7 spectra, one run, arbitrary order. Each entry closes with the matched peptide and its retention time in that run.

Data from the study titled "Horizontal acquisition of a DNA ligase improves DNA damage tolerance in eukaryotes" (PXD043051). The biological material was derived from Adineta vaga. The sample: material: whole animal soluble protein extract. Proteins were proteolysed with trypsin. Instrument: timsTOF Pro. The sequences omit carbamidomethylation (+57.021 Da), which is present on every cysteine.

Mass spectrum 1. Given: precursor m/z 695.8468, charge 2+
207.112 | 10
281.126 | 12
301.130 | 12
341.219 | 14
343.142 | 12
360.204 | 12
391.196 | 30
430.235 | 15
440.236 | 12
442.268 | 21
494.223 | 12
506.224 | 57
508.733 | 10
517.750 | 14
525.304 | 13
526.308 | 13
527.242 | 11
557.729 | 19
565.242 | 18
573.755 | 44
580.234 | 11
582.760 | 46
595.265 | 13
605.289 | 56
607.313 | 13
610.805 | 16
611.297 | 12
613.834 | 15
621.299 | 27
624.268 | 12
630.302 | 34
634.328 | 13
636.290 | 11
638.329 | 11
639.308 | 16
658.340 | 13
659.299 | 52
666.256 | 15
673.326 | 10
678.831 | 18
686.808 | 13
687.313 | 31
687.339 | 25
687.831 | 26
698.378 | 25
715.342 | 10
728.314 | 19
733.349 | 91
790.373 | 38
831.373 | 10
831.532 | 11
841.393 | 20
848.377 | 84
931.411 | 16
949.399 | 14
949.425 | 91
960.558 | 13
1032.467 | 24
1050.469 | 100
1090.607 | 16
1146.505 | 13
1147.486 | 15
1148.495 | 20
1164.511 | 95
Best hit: LLNTTDQVDESR - confident, 99%
Marked peaks:
207.112 | 10 <?>
281.126 | 12 <?>
301.130 | 12 <?>
341.219 | 14 <b3>
343.142 | 12 <?>
360.204 | 12 <?>
391.196 | 30 <y3>
430.235 | 15 <?>
440.236 | 12 <?>
442.268 | 21 <b4>
494.223 | 12 <?>
506.224 | 57 <y4>
508.733 | 10 <?>
517.750 | 14 <?>
525.304 | 13 <b5-18>
526.308 | 13 <?>
527.242 | 11 <?>
557.729 | 19 <?>
565.242 | 18 <?>
573.755 | 44 <y10-18^2>
580.234 | 11 <?>
582.760 | 46 <y10^2>
595.265 | 13 <?>
605.289 | 56 <y5>
607.313 | 13 <?>
610.805 | 16 <?>
611.297 | 12 <?>
613.834 | 15 <?>
621.299 | 27 <?>
624.268 | 12 <?>
630.302 | 34 <y11-18^2>
634.328 | 13 <?>
636.290 | 11 <?>
638.329 | 11 <?>
639.308 | 16 <y11^2>
658.340 | 13 <b6>
659.299 | 52 <?>
666.256 | 15 <?>
673.326 | 10 <?>
678.831 | 18 <?>
686.808 | 13 <?>
687.313 | 31 <?>
687.339 | 25 <parent-17^2>
687.831 | 26 <?>
698.378 | 25 <?>
715.342 | 10 <y6-18>
728.314 | 19 <?>
733.349 | 91 <y6>
790.373 | 38 <?>
831.373 | 10 <?>
831.532 | 11 <?>
841.393 | 20 <?>
848.377 | 84 <y7>
931.411 | 16 <y8-18>
949.399 | 14 <?>
949.425 | 91 <y8>
960.558 | 13 <?>
1032.467 | 24 <y9-18>
1050.469 | 100 <y9>
1090.607 | 16 <?>
1146.505 | 13 <y10-18>
1147.486 | 15 <y10-17>
1148.495 | 20 <y10-17 iso1>
1164.511 | 95 <y10>
Elution time: 27.5 minutes

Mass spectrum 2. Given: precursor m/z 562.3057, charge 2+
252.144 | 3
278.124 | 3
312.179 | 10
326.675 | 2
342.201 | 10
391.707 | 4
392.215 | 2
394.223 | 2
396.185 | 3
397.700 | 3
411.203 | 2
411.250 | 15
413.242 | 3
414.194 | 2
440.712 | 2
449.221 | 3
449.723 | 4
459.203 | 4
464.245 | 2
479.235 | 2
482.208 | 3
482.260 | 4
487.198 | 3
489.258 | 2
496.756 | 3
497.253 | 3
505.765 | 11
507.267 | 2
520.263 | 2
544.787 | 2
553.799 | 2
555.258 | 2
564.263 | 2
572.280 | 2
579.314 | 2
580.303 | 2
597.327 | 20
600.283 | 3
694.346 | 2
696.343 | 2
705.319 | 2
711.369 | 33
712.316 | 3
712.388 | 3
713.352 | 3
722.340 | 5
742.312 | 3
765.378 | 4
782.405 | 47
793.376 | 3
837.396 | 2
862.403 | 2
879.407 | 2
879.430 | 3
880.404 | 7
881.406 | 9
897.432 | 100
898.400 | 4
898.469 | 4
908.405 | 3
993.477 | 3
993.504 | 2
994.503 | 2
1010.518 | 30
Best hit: ILDANWVHR - confident, 99%
Marked peaks:
252.144 | 3 <?>
278.124 | 3 <?>
312.179 | 10 <y2>
326.675 | 2 <?>
342.201 | 10 <b3>
391.707 | 4 <y6^2>
392.215 | 2 <?>
394.223 | 2 <y3-17>
396.185 | 3 <?>
397.700 | 3 <?>
411.203 | 2 <?>
411.250 | 15 <y3>
413.242 | 3 <b4>
414.194 | 2 <?>
440.712 | 2 <y7-17^2>
449.221 | 3 <y7^2>
449.723 | 4 <?>
459.203 | 4 <?>
464.245 | 2 <?>
479.235 | 2 <?>
482.208 | 3 <?>
482.260 | 4 <?>
487.198 | 3 <int. DANW>
489.258 | 2 <?>
496.756 | 3 <y8-18^2>
497.253 | 3 <y8-17^2>
505.765 | 11 <y8^2>
507.267 | 2 <?>
520.263 | 2 <?>
544.787 | 2 <?>
553.799 | 2 <parent-17^2>
555.258 | 2 <?>
564.263 | 2 <?>
572.280 | 2 <?>
579.314 | 2 <y4-18>
580.303 | 2 <y4-17>
597.327 | 20 <y4>
600.283 | 3 <?>
694.346 | 2 <y5-17>
696.343 | 2 <b6-17>
705.319 | 2 <?>
711.369 | 33 <y5>
712.316 | 3 <?>
712.388 | 3 <?>
713.352 | 3 <?>
722.340 | 5 <?>
742.312 | 3 <?>
765.378 | 4 <y6-17>
782.405 | 47 <y6>
793.376 | 3 <?>
837.396 | 2 <?>
862.403 | 2 <?>
879.407 | 2 <?>
879.430 | 3 <y7-18>
880.404 | 7 <y7-17>
881.406 | 9 <?>
897.432 | 100 <y7>
898.400 | 4 <?>
898.469 | 4 <?>
908.405 | 3 <?>
993.477 | 3 <?>
993.504 | 2 <?>
994.503 | 2 <?>
1010.518 | 30 <y8>
Elution time: 36.3 minutes

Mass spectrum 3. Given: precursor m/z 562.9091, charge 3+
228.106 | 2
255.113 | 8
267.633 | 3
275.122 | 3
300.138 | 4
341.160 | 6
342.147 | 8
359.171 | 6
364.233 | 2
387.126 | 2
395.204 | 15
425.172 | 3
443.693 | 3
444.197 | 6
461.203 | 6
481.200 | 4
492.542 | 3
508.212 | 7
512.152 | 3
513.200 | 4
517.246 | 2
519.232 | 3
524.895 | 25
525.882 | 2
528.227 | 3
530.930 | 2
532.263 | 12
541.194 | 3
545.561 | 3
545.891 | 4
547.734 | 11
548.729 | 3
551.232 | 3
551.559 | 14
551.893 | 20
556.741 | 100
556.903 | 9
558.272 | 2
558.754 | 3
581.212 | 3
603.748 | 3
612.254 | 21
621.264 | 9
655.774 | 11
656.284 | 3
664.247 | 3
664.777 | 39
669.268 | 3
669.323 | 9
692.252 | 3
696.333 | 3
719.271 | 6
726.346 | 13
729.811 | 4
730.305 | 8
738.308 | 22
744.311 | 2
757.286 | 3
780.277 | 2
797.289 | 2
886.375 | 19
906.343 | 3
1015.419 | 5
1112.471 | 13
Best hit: NPFSEPECGHHYGR - confident, 99%
Marked peaks:
228.106 | 2 <?>
255.113 | 8 <?>
267.633 | 3 <?>
275.122 | 3 <?>
300.138 | 4 <?>
341.160 | 6 <b3-18>
342.147 | 8 <b3-17>
359.171 | 6 <b3>
364.233 | 2 <?>
387.126 | 2 <?>
395.204 | 15 <y3>
425.172 | 3 <?>
443.693 | 3 <y7^2>
444.197 | 6 <?>
461.203 | 6 <int. PFSE>
481.200 | 4 <?>
492.542 | 3 <y12^3>
508.212 | 7 <y8^2>
512.152 | 3 <?>
513.200 | 4 <?>
517.246 | 2 <?>
519.232 | 3 <?>
524.895 | 25 <y13^3>
525.882 | 2 <?>
528.227 | 3 <?>
530.930 | 2 <?>
532.263 | 12 <y4>
541.194 | 3 <?>
545.561 | 3 <?>
545.891 | 4 <?>
547.734 | 11 <y9-18^2>
548.729 | 3 <?>
551.232 | 3 <?>
551.559 | 14 <?>
551.893 | 20 <?>
556.741 | 100 <y9^2>
556.903 | 9 <parent-18^3>
558.272 | 2 <?>
558.754 | 3 <?>
581.212 | 3 <int. PECGH>
603.748 | 3 <?>
612.254 | 21 <y10-18^2>
621.264 | 9 <y10^2>
655.774 | 11 <y11-18^2>
656.284 | 3 <?>
664.247 | 3 <?>
664.777 | 39 <y11^2>
669.268 | 3 <?>
669.323 | 9 <y5>
692.252 | 3 <?>
696.333 | 3 <?>
719.271 | 6 <?>
726.346 | 13 <y6>
729.811 | 4 <?>
730.305 | 8 <?>
738.308 | 22 <y12^2>
744.311 | 2 <?>
757.286 | 3 <?>
780.277 | 2 <?>
797.289 | 2 <?>
886.375 | 19 <y7>
906.343 | 3 <?>
1015.419 | 5 <y8>
1112.471 | 13 <y9>
Elution time: 17.1 minutes

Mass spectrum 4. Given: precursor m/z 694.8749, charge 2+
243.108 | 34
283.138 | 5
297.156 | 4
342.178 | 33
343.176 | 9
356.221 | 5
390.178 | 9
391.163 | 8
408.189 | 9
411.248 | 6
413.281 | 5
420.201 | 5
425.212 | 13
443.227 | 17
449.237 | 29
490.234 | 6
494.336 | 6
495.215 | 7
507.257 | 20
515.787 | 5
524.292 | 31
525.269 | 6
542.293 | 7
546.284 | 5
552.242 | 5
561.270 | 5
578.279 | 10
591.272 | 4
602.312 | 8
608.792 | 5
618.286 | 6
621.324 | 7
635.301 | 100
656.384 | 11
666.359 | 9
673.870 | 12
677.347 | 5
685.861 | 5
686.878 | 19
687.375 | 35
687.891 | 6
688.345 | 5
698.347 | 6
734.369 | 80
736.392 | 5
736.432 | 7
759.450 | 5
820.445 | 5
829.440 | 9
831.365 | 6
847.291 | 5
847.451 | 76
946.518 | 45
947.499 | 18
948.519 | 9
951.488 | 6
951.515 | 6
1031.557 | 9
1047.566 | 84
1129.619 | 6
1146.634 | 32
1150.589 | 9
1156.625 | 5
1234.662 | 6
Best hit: NQVTVLVGETGSGK - confident, 99%
Marked peaks:
243.108 | 34 <b2>
283.138 | 5 <?>
297.156 | 4 <?>
342.178 | 33 <b3>
343.176 | 9 <?>
356.221 | 5 <?>
390.178 | 9 <?>
391.163 | 8 <?>
408.189 | 9 <?>
411.248 | 6 <?>
413.281 | 5 <?>
420.201 | 5 <?>
425.212 | 13 <b4-18>
443.227 | 17 <b4>
449.237 | 29 <y5>
490.234 | 6 <?>
494.336 | 6 <?>
495.215 | 7 <?>
507.257 | 20 <?>
515.787 | 5 <?>
524.292 | 31 <y11^2>
525.269 | 6 <b5-17>
542.293 | 7 <b5>
546.284 | 5 <?>
552.242 | 5 <?>
561.270 | 5 <?>
578.279 | 10 <y6>
591.272 | 4 <?>
602.312 | 8 <?>
608.792 | 5 <?>
618.286 | 6 <?>
621.324 | 7 <?>
635.301 | 100 <y7>
656.384 | 11 <?>
666.359 | 9 <?>
673.870 | 12 <?>
677.347 | 5 <?>
685.861 | 5 <parent-18^2>
686.878 | 19 <?>
687.375 | 35 <?>
687.891 | 6 <?>
688.345 | 5 <?>
698.347 | 6 <?>
734.369 | 80 <y8>
736.392 | 5 <?>
736.432 | 7 <b7-18>
759.450 | 5 <?>
820.445 | 5 <?>
829.440 | 9 <y9-18>
831.365 | 6 <?>
847.291 | 5 <?>
847.451 | 76 <y9>
946.518 | 45 <y10>
947.499 | 18 <?>
948.519 | 9 <?>
951.488 | 6 <?>
951.515 | 6 <?>
1031.557 | 9 <?>
1047.566 | 84 <y11>
1129.619 | 6 <y12-17>
1146.634 | 32 <y12>
1150.589 | 9 <?>
1156.625 | 5 <?>
1234.662 | 6 <?>
Elution time: 36.2 minutes

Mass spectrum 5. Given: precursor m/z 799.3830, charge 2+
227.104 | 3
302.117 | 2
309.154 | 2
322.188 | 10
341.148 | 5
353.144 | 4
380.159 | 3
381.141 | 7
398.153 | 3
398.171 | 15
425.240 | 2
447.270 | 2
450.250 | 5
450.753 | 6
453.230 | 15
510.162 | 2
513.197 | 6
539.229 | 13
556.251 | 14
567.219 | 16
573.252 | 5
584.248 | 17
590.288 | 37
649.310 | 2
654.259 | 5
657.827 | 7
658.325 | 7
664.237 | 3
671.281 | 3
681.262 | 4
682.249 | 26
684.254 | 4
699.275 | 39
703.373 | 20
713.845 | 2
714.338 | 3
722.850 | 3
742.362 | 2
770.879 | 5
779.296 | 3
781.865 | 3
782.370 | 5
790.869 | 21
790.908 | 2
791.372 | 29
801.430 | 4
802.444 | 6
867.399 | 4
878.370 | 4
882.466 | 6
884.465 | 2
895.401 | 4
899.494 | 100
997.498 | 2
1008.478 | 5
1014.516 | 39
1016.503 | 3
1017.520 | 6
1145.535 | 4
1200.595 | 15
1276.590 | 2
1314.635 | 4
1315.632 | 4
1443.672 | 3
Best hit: GPENWDPVLHMFR - confident, 99%
Marked peaks:
227.104 | 3 <int. PE>
302.117 | 2 <?>
309.154 | 2 <?>
322.188 | 10 <y2>
341.148 | 5 <int. PEN>
353.144 | 4 <?>
380.159 | 3 <b4-18>
381.141 | 7 <b4-17>
398.153 | 3 <?>
398.171 | 15 <b4>
425.240 | 2 <int. DPVL>
447.270 | 2 <int. PVLH>
450.250 | 5 <y7^2>
450.753 | 6 <y7^2 iso1>
453.230 | 15 <y3>
510.162 | 2 <?>
513.197 | 6 <?>
539.229 | 13 <?>
556.251 | 14 <a5>
567.219 | 16 <b5-17>
573.252 | 5 <y4-17>
584.248 | 17 <b5>
590.288 | 37 <y4>
649.310 | 2 <y10-17^2>
654.259 | 5 <?>
657.827 | 7 <y10^2>
658.325 | 7 <y10^2 iso1>
664.237 | 3 <?>
671.281 | 3 <a6>
681.262 | 4 <b6-18>
682.249 | 26 <b6-17>
684.254 | 4 <?>
699.275 | 39 <b6>
703.373 | 20 <y5>
713.845 | 2 <y11-17^2>
714.338 | 3 <?>
722.850 | 3 <?>
742.362 | 2 <?>
770.879 | 5 <y12^2>
779.296 | 3 <b7-17>
781.865 | 3 <?>
782.370 | 5 <?>
790.869 | 21 <parent-17^2>
790.908 | 2 <?>
791.372 | 29 <parent-17^2 iso1>
801.430 | 4 <?>
802.444 | 6 <y6>
867.399 | 4 <a8>
878.370 | 4 <b8-17>
882.466 | 6 <y7-17>
884.465 | 2 <?>
895.401 | 4 <b8>
899.494 | 100 <y7>
997.498 | 2 <y8-17>
1008.478 | 5 <b9>
1014.516 | 39 <y8>
1016.503 | 3 <?>
1017.520 | 6 <?>
1145.535 | 4 <b10>
1200.595 | 15 <y9>
1276.590 | 2 <b11>
1314.635 | 4 <y10>
1315.632 | 4 <y10 iso1>
1443.672 | 3 <y11>
Elution time: 73.0 minutes

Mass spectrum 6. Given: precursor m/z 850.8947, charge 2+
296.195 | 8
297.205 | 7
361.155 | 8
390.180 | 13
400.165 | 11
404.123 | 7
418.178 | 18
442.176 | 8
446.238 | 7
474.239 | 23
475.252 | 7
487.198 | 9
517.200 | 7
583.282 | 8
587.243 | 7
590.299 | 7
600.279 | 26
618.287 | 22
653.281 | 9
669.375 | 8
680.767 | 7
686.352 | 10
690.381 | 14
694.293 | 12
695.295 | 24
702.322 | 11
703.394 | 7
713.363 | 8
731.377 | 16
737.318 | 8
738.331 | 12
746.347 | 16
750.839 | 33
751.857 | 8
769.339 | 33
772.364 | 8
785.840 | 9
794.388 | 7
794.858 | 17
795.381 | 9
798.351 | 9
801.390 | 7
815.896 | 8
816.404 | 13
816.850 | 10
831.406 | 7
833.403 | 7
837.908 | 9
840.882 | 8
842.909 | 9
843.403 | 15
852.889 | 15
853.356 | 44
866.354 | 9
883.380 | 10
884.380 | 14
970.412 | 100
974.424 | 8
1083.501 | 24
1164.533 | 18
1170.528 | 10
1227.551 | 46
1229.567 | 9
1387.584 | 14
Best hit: ISICGSISNYNDTEK - confident, 99%
Marked peaks:
296.195 | 8 <b3-18>
297.205 | 7 <?>
361.155 | 8 <int. SIC>
390.180 | 13 <?>
400.165 | 11 <?>
404.123 | 7 <?>
418.178 | 18 <int. SICG>
442.176 | 8 <?>
446.238 | 7 <?>
474.239 | 23 <b4>
475.252 | 7 <?>
487.198 | 9 <?>
517.200 | 7 <?>
583.282 | 8 <?>
587.243 | 7 <?>
590.299 | 7 <a6>
600.279 | 26 <b6-18>
618.287 | 22 <b6>
653.281 | 9 <?>
669.375 | 8 <?>
680.767 | 7 <?>
686.352 | 10 <?>
690.381 | 14 <?>
694.293 | 12 <y12^2>
695.295 | 24 <?>
702.322 | 11 <?>
703.394 | 7 <?>
713.363 | 8 <b7-18>
731.377 | 16 <b7>
737.318 | 8 <?>
738.331 | 12 <?>
746.347 | 16 <?>
750.839 | 33 <y13^2>
751.857 | 8 <?>
769.339 | 33 <y6>
772.364 | 8 <?>
785.840 | 9 <y14-17^2>
794.388 | 7 <?>
794.858 | 17 <?>
795.381 | 9 <?>
798.351 | 9 <?>
801.390 | 7 <?>
815.896 | 8 <?>
816.404 | 13 <?>
816.850 | 10 <?>
831.406 | 7 <?>
833.403 | 7 <?>
837.908 | 9 <?>
840.882 | 8 <?>
842.909 | 9 <?>
843.403 | 15 <?>
852.889 | 15 <?>
853.356 | 44 <?>
866.354 | 9 <y7-17>
883.380 | 10 <y7>
884.380 | 14 <?>
970.412 | 100 <y8>
974.424 | 8 <?>
1083.501 | 24 <y9>
1164.533 | 18 <?>
1170.528 | 10 <y10>
1227.551 | 46 <y11>
1229.567 | 9 <?>
1387.584 | 14 <y12>
Elution time: 44.0 minutes

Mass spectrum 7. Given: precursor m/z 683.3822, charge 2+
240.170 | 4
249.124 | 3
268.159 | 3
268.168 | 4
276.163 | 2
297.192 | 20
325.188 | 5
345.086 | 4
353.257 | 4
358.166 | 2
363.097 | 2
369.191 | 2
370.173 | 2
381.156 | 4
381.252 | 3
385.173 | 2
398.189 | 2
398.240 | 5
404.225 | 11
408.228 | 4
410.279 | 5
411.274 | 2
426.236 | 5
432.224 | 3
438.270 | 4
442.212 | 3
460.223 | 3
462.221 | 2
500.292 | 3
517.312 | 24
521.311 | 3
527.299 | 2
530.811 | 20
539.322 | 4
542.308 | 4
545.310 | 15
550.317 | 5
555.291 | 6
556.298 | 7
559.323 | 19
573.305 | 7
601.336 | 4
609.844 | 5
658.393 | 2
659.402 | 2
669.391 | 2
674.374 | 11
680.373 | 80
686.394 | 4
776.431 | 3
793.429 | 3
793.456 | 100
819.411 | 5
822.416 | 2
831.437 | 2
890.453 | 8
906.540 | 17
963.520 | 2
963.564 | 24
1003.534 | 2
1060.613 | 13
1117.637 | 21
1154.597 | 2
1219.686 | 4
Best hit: FTGPGIIYIQTR - confident, 99%
Marked peaks:
240.170 | 4 <?>
249.124 | 3 <b2>
268.159 | 3 <?>
268.168 | 4 <?>
276.163 | 2 <y2>
297.192 | 20 <?>
325.188 | 5 <int. GPGI>
345.086 | 4 <?>
353.257 | 4 <?>
358.166 | 2 <?>
363.097 | 2 <?>
369.191 | 2 <?>
370.173 | 2 <?>
381.156 | 4 <?>
381.252 | 3 <int. PGII>
385.173 | 2 <?>
398.189 | 2 <?>
398.240 | 5 <?>
404.225 | 11 <y3>
408.228 | 4 <?>
410.279 | 5 <?>
411.274 | 2 <?>
426.236 | 5 <?>
432.224 | 3 <a5>
438.270 | 4 <?>
442.212 | 3 <b5-18>
460.223 | 3 <b5>
462.221 | 2 <?>
500.292 | 3 <?>
517.312 | 24 <y4>
521.311 | 3 <?>
527.299 | 2 <?>
530.811 | 20 <y9^2>
539.322 | 4 <?>
542.308 | 4 <?>
545.310 | 15 <a6>
550.317 | 5 <y10-18^2>
555.291 | 6 <b6-18>
556.298 | 7 <?>
559.323 | 19 <y10^2>
573.305 | 7 <b6>
601.336 | 4 <y11-17^2>
609.844 | 5 <y11^2>
658.393 | 2 <a7>
659.402 | 2 <?>
669.391 | 2 <?>
674.374 | 11 <parent-18^2>
680.373 | 80 <y5>
686.394 | 4 <b7>
776.431 | 3 <y6-17>
793.429 | 3 <?>
793.456 | 100 <y6>
819.411 | 5 <?>
822.416 | 2 <?>
831.437 | 2 <b8-18>
890.453 | 8 <?>
906.540 | 17 <y7>
963.520 | 2 <?>
963.564 | 24 <y8>
1003.534 | 2 <?>
1060.613 | 13 <y9>
1117.637 | 21 <y10>
1154.597 | 2 <?>
1219.686 | 4 <?>
Elution time: 60.4 minutes